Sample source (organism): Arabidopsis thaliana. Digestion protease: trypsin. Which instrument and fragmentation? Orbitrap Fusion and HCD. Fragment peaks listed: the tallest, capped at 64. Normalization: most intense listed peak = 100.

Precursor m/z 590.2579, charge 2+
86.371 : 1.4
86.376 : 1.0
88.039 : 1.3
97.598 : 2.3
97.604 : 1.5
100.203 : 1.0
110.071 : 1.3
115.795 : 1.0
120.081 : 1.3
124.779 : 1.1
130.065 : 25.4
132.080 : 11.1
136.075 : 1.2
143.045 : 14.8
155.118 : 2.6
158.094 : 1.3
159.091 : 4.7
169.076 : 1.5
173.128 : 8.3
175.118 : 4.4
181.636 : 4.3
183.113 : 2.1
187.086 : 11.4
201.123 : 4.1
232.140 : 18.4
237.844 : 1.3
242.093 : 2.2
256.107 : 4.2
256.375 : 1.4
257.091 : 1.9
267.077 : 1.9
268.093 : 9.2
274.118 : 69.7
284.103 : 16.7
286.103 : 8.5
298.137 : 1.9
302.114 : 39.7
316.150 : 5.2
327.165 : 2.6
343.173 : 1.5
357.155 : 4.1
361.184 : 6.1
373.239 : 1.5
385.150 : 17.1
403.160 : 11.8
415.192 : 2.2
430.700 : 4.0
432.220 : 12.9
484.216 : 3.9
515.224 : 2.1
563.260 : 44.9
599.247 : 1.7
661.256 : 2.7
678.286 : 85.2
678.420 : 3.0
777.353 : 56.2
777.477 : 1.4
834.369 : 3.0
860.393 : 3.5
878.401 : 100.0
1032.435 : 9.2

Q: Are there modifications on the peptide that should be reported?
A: No modification to report.

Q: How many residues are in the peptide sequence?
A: The peptide is 10 residues long.

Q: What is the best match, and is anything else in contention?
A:
* DWTVDMAEGR: 99%

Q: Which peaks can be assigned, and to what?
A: a1+ 88.039 | y1-NH3+ 158.094 | Imm-W 159.091 | internal TV-CO 173.128 | y1+ 175.118 | internal TV-H2O 183.113 | internal TV 201.123 | y2+ 232.140 | a2+ 274.118 | b2-H2O+ 284.103 | internal TVD-H2O 298.137 | b2+ 302.114 | internal TVD 316.150 | y3-H2O+ 343.173 | y3+ 361.184 | b3-H2O+ 385.150 | b3+ 403.160 | y4-NH3+ 415.192 | y8-H2O++ 430.700 | y4+ 432.220 | b4-H2O+ 484.216 | y5+ 563.260 | b5-H2O+ 599.247 | y6-NH3+ 661.256 | y6+ 678.286 | y7+ 777.353 | y8-H2O+ 860.393 | y8+ 878.401

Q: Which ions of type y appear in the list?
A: y1, y2, y3, y4, y5, y6, y7 and y8.

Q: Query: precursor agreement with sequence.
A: Against the calculated m/z of 590.2586, the error is -1.2 ppm.

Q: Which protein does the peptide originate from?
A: Uroporphyrinogen decarboxylase 2, chloroplastic (HEME2, O22886), residues 315 to 324 (other genes whose proteins hold it: 3).

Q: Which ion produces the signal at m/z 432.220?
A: Ion y4+ is the peak at m/z 432.220: the last 4 residues (AEGR), charge 1+.